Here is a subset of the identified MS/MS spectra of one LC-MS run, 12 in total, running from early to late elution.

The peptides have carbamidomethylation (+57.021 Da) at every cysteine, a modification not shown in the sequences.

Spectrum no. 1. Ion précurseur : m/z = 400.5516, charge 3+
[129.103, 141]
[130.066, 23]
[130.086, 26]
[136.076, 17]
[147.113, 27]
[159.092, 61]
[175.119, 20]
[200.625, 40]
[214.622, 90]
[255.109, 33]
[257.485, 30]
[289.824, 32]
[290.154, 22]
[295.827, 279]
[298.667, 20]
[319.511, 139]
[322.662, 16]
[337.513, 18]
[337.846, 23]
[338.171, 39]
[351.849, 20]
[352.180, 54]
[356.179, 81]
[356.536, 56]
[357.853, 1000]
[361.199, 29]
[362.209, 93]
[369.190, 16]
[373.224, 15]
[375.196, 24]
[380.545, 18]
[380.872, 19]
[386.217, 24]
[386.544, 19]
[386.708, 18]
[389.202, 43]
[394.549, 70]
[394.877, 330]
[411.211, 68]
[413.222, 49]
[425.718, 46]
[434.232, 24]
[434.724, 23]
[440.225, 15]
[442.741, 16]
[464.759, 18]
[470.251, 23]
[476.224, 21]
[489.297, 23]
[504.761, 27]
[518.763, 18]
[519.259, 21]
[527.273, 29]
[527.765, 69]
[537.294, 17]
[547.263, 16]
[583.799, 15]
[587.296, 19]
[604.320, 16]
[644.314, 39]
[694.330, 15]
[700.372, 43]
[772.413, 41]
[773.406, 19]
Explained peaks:
mz,ion
147.11,y1
489.30,y3
604.32,y4
772.41,y6
386.71,y6^2
464.76,y7^2
362.21,y8^3
214.62,b3^2
298.67,b5^2
356.18,b6^2
434.23,b7^2
527.27,b8^2
129.10,y1-H2O
130.09,y1-NH3
587.30,y4-NH3
255.11,b2-NH3
411.21,b3-NH3
290.15,b5-NH3^2
694.33,b6-NH3
425.72,b7-NH3^2
518.76,b8-NH3^2
394.55,parent-H2O^3
394.88,parent-NH3^3
440.23,int(RPAD)
159.09,imm(W)
Plausible peptides:
1. DRRPADRWK [firm, 99%]
Precursor error: +0.9 ppm
Explained intensity: 36%
From protein: Nonsense-mediated mRNA decay factor SMG7 (Smg7, Q5RJH6)
Location: 1040-1048
Precursor neutral mass: 1198.633 Da

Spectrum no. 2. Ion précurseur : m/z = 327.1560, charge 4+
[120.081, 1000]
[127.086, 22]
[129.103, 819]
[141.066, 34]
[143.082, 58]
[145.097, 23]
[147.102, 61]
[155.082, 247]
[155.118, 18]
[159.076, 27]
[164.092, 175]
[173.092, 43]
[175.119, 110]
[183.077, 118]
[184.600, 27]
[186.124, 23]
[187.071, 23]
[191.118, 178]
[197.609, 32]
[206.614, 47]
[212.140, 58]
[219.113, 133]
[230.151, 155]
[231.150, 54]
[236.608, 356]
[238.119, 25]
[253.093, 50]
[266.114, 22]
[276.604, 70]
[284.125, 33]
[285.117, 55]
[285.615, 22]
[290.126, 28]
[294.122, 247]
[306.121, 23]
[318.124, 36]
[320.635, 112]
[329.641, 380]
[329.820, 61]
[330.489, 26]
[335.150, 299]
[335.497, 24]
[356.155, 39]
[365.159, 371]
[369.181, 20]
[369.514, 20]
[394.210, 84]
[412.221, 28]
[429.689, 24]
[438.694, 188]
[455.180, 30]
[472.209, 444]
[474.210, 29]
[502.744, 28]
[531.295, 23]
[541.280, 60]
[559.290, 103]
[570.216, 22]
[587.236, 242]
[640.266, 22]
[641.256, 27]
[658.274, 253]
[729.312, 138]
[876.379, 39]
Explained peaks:
mz,ion
175.12,y1
335.15,y2
472.21,y3
236.61,y3^2
587.24,y4
294.12,y4^2
658.27,y5
329.64,y5^2
729.31,y6
365.16,y6^2
876.38,y7
438.69,y7^2
502.74,y8^2
335.50,y8^3
369.18,y9^3
318.12,y2-NH3
455.18,y3-NH3
285.12,y4-H2O^2
640.27,y5-H2O
320.64,y5-H2O^2
356.16,y6-H2O^2
429.69,y7-H2O^2
183.08,b2-H2O
284.13,b3-H2O
412.22,b4-H2O
206.61,b4-H2O^2
559.29,b5-H2O
173.09,a2
143.08,int(AA)
159.08,int(AD-CO)
187.07,int(AD)
191.12,int(FA-CO)
212.14,int(TK-H2O)
219.11,int(FA)
230.15,int(TK)
253.09,int(DH)
120.08,imm(F)
369.51,y9^3 isotope
Plausible peptides:
1. EATKFAADHCR [firm, 99%]
Precursor error: +1.3 ppm
Explained intensity: 73%
From protein: Pyruvate dehydrogenase E1 component subunit alpha, testis-specific form, mitochondrial (Pdha2, P35487)
Location: 265-275
Precursor neutral mass: 1304.595 Da

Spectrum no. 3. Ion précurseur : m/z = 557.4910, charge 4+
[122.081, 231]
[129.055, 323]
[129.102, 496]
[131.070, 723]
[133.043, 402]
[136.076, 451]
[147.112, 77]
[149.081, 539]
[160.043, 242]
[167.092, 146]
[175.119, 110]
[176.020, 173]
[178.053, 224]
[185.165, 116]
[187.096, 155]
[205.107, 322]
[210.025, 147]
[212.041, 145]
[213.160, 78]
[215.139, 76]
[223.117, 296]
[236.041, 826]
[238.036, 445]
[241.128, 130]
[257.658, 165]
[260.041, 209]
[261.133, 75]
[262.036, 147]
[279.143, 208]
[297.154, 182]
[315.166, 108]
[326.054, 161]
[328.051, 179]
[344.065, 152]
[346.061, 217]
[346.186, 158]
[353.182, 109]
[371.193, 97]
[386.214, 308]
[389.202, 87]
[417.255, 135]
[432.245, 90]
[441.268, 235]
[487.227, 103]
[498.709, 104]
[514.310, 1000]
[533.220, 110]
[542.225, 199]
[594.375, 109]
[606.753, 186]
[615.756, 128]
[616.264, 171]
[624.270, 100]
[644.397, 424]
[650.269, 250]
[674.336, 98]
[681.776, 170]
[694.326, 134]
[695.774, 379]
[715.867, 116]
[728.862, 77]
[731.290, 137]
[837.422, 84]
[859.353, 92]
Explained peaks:
mz,ion
147.11,y1
417.26,y4
514.31,y5
257.66,y5^2
674.34,y6
487.23,b5
616.26,b6
731.29,b7
859.35,b9
498.71,b10^2
542.23,b11^2
615.76,b12^2
695.77,b13^2
129.10,y1-H2O
533.22,b11-H2O^2
606.75,b12-H2O^2
133.04,imm(C(cam))
136.08,imm(Y)
Plausible peptides:
1. RSDAGEDAGHSFCYCPGGRK [firm, 99%]
Precursor error: +0.8 ppm
Explained intensity: 32%
Precursor neutral mass: 2225.935 Da

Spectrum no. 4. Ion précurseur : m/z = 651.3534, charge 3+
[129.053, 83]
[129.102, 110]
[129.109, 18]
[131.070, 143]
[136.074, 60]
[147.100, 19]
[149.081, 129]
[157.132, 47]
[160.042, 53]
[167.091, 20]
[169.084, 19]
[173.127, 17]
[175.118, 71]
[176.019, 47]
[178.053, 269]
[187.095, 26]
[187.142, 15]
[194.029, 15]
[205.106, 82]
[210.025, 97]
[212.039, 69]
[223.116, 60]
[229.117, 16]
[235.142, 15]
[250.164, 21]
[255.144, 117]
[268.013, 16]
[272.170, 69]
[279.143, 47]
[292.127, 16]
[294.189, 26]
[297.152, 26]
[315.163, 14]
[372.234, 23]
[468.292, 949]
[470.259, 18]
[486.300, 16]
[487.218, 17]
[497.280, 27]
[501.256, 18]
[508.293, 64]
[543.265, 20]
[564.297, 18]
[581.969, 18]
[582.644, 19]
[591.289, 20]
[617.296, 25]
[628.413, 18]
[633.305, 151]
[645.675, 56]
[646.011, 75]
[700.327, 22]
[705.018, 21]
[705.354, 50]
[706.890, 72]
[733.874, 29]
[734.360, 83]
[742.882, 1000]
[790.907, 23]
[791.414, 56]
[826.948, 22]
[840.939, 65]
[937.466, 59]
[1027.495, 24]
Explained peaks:
mz,ion
175.12,y1
272.17,y2
468.29,y4
937.47,y8
790.91,y14^2
372.23,b3
508.29,b9^2
742.88,b13^2
791.41,b14^2
840.94,b15^2
255.14,y2-NH3
733.87,b13-H2O^2
734.36,b13-NH3^2
645.68,parent-NH3^3
646.01,parent-NH3^3 isotope
Plausible peptides:
1. SKRSPGVFRPEQDPVPR [good, 90%]
Precursor error: -0.2 ppm
Explained intensity: 56%
From protein: Nonsense-mediated mRNA decay factor SMG7 (Smg7, Q5RJH6)
Location: 845-861
Precursor neutral mass: 1951.038 Da

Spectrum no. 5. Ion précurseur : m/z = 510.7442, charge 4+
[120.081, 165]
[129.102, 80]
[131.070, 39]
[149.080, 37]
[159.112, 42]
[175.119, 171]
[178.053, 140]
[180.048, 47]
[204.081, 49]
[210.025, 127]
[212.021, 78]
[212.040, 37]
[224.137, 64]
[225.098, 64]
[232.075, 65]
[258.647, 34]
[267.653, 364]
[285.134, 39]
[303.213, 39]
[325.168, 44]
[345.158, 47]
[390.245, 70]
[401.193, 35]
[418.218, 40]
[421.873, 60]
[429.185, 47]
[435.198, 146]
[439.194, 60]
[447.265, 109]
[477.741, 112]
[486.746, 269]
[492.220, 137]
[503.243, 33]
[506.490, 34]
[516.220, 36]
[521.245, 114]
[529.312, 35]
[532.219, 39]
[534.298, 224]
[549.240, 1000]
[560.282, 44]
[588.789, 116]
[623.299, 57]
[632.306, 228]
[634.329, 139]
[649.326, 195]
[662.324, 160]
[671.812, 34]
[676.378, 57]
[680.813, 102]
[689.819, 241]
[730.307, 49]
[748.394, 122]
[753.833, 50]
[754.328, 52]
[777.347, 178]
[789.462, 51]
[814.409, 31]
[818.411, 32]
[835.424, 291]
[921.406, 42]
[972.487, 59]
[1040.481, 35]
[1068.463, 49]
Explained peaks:
mz,ion
175.12,y1
303.21,y2
390.25,y3
447.27,y4
224.14,y4^2
534.30,y5
267.65,y5^2
649.33,y6
325.17,y6^2
748.39,y7
835.42,y8
418.22,y8^2
972.49,y9
486.75,y9^2
560.28,y10^2
588.79,y11^2
632.31,y12^2
421.87,y12^3
689.82,y13^2
435.20,b3
492.22,b4
549.24,b5
662.32,b6
777.35,b7
921.41,b9
1068.46,b10
753.83,b14^2
258.65,y5-H2O^2
477.74,y9-H2O^2
623.30,y12-H2O^2
680.81,y13-H2O^2
532.22,b5-NH3
521.25,a5
634.33,a6
1040.48,a10
506.49,parent-NH3^4
225.10,int(HS)
285.13,int(FH)
429.19,int(SGFH)
439.19,int(HSVD)
120.08,imm(F)
754.33,b14^2 isotope
Plausible peptides:
1. RYDGGLDSGFHSVDSGSKR [firm, 99%]
Precursor error: +1.0 ppm
Explained intensity: 83%
Precursor neutral mass: 2038.948 Da

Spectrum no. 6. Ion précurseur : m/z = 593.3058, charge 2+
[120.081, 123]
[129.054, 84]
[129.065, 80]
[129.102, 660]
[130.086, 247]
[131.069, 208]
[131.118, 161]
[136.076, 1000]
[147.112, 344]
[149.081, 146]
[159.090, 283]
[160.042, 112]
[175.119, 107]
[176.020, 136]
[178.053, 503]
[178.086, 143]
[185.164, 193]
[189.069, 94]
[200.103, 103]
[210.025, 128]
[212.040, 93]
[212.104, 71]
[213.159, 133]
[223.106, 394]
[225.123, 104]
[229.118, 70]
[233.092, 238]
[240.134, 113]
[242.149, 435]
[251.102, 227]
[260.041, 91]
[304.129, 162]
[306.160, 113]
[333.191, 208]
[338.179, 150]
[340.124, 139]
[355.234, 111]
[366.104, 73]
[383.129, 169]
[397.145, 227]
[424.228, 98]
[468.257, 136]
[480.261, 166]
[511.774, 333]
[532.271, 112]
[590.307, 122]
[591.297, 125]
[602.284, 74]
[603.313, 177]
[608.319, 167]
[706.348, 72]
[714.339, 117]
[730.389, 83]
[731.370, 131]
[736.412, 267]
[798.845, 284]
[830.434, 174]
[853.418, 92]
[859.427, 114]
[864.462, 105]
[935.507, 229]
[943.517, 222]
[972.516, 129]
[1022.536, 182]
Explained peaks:
mz,ion
147.11,y1
333.19,y2
480.26,y3
608.32,y4
736.41,y5
864.46,y6
935.51,y7
468.26,y7^2
1022.54,y8
511.77,y8^2
251.10,b2
706.35,b6
853.42,b7
129.10,y1-H2O
130.09,y1-NH3
590.31,y4-H2O
591.30,y4-NH3
424.23,y6-NH3^2
233.09,b2-H2O
304.13,b3-H2O
223.11,a2
200.10,int(AQ)
120.08,imm(F)
136.08,imm(Y)
159.09,imm(W)
Plausible peptides:
1. YSAQKQFWK [firm, 99%]
Precursor error: -0.7 ppm
Explained intensity: 51%
From protein: Inositol 1,4,5-trisphosphate-gated calcium channel ITPR1 (Itpr1, P11881)
Location: 66-74
Precursor neutral mass: 1184.597 Da

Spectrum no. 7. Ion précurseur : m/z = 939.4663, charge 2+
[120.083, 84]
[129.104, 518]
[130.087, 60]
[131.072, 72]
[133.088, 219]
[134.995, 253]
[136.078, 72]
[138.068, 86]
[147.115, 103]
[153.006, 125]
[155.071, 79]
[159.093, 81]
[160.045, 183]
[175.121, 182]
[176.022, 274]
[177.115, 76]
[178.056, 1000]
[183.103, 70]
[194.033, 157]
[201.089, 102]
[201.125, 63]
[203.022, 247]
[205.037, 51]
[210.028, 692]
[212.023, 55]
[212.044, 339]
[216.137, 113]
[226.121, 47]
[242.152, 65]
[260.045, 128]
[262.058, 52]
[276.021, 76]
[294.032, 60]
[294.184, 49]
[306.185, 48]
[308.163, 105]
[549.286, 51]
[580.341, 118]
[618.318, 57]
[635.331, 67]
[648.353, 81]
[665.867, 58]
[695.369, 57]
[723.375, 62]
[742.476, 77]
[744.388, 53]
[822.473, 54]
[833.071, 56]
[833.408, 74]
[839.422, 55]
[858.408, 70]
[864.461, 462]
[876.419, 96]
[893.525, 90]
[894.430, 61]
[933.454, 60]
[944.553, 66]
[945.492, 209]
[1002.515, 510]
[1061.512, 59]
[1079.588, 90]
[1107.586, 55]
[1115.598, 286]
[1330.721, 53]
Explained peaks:
mz,ion
175.12,y1
549.29,y4
648.35,y5
945.49,y8
1002.52,y9
1115.60,y10
1330.72,y12
665.87,y12^2
723.38,y13^2
839.42,y15^2
201.09,b2
876.42,b8
933.45,b9
858.41,b8-H2O
226.12,int(GPA)
159.09,imm(W)
Plausible peptides:
1. AEMTDSKLGPAEVWTSR [firm, 99%]
Precursor error: +10.2 ppm
Explained intensity: 22%
From protein: Nonsense-mediated mRNA decay factor SMG7 (Smg7, Q5RJH6)
Location: 17-33
Precursor neutral mass: 1876.918 Da

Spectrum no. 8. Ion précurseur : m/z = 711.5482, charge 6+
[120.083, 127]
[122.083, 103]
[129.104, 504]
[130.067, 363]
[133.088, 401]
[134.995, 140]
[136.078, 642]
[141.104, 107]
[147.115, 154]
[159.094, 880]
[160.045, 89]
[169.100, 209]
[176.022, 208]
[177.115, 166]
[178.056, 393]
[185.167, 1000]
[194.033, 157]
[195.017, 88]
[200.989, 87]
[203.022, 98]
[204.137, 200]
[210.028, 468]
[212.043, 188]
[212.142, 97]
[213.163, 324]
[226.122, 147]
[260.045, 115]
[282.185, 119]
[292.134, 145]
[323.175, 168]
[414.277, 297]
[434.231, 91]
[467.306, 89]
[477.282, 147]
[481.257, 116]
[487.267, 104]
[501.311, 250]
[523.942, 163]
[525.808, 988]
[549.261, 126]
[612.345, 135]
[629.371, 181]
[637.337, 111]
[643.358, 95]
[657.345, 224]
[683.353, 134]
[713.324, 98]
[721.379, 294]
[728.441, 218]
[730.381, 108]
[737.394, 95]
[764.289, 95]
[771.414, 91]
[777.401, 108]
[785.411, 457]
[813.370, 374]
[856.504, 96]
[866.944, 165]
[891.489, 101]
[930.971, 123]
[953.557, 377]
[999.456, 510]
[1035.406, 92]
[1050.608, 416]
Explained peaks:
mz,ion
147.12,y1
204.14,y2
414.28,y4
501.31,y5
629.37,y6
728.44,y7
856.50,y8
953.56,y9
477.28,y9^2
1050.61,y10
525.81,y10^2
213.16,b2
891.49,b17^2
129.10,y1-H2O
612.35,y6-NH3
185.17,a2
141.10,int(PA-CO)
169.10,int(PA)
226.12,int(PQ)
282.19,int(IPA)
323.18,int(PPQ)
467.31,int(PALGK)
637.34,int(PPQVQS)
120.08,imm(F)
136.08,imm(Y)
159.09,imm(W)
Plausible peptides:
1. VIPALGKSPPHHSGFQQYQQADASKQLWNPPQVQSPLGK [good, 90%]
Precursor error: +11.2 ppm
Explained intensity: 53%
From protein: Nonsense-mediated mRNA decay factor SMG7 (Smg7, Q5RJH6)
Location: 725-763
Precursor neutral mass: 4263.246 Da
Likely co-fragmented peptide: QYANDNGVDGVWTYDDATK, 3+, precursor 711.32. Ions: b2 292.13, y4 434.23, y5 549.26, y7 813.37, y8 999.46

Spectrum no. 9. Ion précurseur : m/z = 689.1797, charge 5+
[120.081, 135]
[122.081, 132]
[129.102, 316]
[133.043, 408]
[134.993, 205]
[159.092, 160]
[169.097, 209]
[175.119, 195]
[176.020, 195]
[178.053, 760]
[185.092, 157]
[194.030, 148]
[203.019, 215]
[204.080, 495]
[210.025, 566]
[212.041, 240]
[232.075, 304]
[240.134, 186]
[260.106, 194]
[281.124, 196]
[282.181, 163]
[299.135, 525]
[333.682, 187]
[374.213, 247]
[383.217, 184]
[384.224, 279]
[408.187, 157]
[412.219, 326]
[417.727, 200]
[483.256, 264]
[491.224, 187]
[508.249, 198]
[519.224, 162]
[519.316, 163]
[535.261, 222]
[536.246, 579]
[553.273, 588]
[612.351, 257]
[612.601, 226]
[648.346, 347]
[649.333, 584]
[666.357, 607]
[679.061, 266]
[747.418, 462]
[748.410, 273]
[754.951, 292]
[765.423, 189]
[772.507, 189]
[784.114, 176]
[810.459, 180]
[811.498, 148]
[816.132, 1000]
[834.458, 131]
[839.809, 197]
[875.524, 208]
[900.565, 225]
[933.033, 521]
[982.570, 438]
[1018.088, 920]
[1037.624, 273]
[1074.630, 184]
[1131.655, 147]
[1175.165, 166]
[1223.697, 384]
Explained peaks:
mz,ion
175.12,y1
772.51,y7
900.57,y8
1037.62,y9
519.32,y9^2
754.95,y13^2
811.50,y14^2
875.52,y15^2
933.03,y16^2
982.57,y17^2
1018.09,y18^2
679.06,y18^3
1074.63,y19^2
1131.66,y20^2
1175.17,y21^2
1223.70,y22^2
816.13,y22^3
839.81,y23^3
553.27,b6
666.36,b7
765.42,b8
535.26,b6-H2O
536.25,b6-NH3
648.35,b7-H2O
649.33,b7-NH3
747.42,b8-H2O
169.10,int(AP)
185.09,int(PS)
204.08,int(CA-CO)
232.08,int(CA)
260.11,int(VC)
281.12,int(PSN-H2O)
299.14,int(PSN)
412.22,int(PSNI)
483.26,int(PSNIA)
133.04,imm(C(cam))
Plausible peptides:
1. QGNGPVLVCAPSNIAVDQLTEKIHQTGLKVVR [firm, 99%]
Precursor error: +1.7 ppm
Explained intensity: 66%
From protein: Regulator of nonsense transcripts 1 (Upf1, Q9EPU0)
Location: 518-549
Precursor neutral mass: 3440.862 Da

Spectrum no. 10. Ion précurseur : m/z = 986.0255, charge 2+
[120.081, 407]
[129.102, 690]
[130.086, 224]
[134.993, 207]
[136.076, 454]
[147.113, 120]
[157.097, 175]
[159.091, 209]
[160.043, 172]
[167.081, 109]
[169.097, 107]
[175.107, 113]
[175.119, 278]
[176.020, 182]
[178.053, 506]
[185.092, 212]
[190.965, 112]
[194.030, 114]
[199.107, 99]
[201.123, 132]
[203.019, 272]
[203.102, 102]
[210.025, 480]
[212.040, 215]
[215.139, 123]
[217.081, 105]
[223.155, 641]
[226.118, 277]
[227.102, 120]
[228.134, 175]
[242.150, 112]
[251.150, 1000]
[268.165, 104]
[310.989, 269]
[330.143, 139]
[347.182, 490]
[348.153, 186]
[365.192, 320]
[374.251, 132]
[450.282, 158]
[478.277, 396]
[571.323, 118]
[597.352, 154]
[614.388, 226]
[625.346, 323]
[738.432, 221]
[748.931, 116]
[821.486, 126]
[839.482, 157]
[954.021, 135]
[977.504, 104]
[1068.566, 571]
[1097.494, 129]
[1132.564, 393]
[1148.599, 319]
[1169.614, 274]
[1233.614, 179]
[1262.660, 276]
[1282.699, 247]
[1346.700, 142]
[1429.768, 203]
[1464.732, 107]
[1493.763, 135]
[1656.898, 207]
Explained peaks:
mz,ion
175.12,y1
1132.56,y10
1233.61,y11
1346.70,y12
1493.76,y13
251.15,b2
365.19,b3
478.28,b4
625.35,b5
738.43,b6
839.48,b7
1068.57,y10-CH4SO
1169.61,y11-CH4SO
1282.70,y12-CH4SO
1429.77,y13-CH4SO
1656.90,y15-CH4SO
347.18,b3-H2O
223.16,a2
450.28,a4
597.35,a5
954.02,parent-CH4SO^2
977.50,parent-NH3^2
268.17,int(PGL)
120.08,imm(F)
Plausible peptides:
1. HLNLFLTPGLLEAETM(ox)R [good, 90%]
Precursor error: +3.5 ppm
Explained intensity: 47%
From protein: Inositol 1,4,5-trisphosphate-gated calcium channel ITPR2 (Itpr2, Q9Z329)
Location: 1259-1275
Precursor neutral mass: 1970.036 Da

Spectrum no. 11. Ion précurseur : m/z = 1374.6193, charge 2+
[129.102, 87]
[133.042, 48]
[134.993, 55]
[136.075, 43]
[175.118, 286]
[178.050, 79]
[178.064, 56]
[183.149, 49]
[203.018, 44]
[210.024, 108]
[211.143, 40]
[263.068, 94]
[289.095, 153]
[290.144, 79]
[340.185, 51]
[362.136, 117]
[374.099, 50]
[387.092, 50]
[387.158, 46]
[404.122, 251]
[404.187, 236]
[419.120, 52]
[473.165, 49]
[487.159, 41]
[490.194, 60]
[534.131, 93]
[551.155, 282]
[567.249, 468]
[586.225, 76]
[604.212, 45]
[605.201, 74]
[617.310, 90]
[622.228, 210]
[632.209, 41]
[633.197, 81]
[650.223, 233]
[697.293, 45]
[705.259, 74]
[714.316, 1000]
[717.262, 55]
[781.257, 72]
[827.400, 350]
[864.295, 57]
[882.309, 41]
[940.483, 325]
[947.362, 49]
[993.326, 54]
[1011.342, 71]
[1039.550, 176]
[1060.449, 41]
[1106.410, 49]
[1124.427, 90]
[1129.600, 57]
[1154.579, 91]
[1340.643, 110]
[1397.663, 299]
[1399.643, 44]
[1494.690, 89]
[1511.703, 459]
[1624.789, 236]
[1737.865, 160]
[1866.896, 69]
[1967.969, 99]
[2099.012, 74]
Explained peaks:
mz,ion
175.12,y1
290.14,y2
404.19,y3
567.25,y4
714.32,y5
827.40,y6
940.48,y7
1039.55,y8
1154.58,y9
1340.64,y11
1397.66,y12
1511.70,y13
1624.79,y14
1737.87,y15
1866.90,y16
1967.97,y17
2099.01,y18
289.10,b2
404.12,b3
551.16,b4
650.22,b5
781.26,b6
882.31,b7
1124.43,b9
387.16,y3-NH3
697.29,y5-NH3
1494.69,y13-NH3
387.09,b3-NH3
487.16,b4-CH4SO
534.13,b4-NH3
586.23,b5-CH4SO
632.21,b5-H2O
633.20,b5-NH3
717.26,b6-CH4SO
864.30,b7-H2O
133.04,a1
622.23,a5
263.07,int(DM(ox))
362.14,int(DM(ox)V)
490.19,int(QDM(ox)V)
136.08,imm(Y)
Plausible peptides:
1. CQDM(ox)VMTELINGGEDVLIFYNDR [firm, 99%]
Precursor error: -0.0 ppm
Explained intensity: 83%
From protein: Inositol 1,4,5-trisphosphate-gated calcium channel ITPR2 (Itpr2, Q9Z329)
Location: 1327-1349
Precursor neutral mass: 2747.224 Da

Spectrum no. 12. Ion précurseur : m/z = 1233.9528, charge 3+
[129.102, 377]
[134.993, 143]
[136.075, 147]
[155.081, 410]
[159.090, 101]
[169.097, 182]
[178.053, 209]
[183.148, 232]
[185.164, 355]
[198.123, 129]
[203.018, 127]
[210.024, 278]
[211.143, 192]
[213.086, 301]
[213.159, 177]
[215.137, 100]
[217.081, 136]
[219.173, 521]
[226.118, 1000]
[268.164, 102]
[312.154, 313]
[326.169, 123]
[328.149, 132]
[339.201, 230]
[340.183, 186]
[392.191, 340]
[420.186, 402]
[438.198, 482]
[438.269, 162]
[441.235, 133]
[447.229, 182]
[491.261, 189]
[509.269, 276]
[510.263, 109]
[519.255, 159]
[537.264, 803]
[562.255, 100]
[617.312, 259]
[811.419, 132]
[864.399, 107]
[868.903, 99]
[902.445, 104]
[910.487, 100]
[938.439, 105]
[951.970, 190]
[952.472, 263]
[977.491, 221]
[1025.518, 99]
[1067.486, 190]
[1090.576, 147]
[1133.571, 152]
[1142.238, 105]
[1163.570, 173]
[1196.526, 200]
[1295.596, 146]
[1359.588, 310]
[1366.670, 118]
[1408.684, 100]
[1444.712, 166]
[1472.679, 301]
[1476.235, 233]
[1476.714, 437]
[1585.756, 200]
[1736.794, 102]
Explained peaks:
mz,ion
268.16,y4^2
938.44,y7
1067.49,y8
1196.53,y9
1359.59,y10
1472.68,y11
1585.76,y12
213.16,b2
438.27,b5
129.10,y1-H2O
1295.60,y10-CH4SO
185.16,a2
136.08,imm(Y)
Plausible peptides:
1. LVPGAPDVPTEILQEVDQNVILYEECNEM(ox)LKK [good, 90%]
Precursor error: -1.6 ppm
Explained intensity: 19%
From protein: Serine protease 42 (Prss42, Q8VIF2)
Location: 207-238
Precursor neutral mass: 3698.837 Da

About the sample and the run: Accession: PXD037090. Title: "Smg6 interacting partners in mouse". The biological material was derived from Mus musculus. The digest was prepared with trypsin. Acquisition details: instrument LTQ Orbitrap Elite, fragmentation HCD.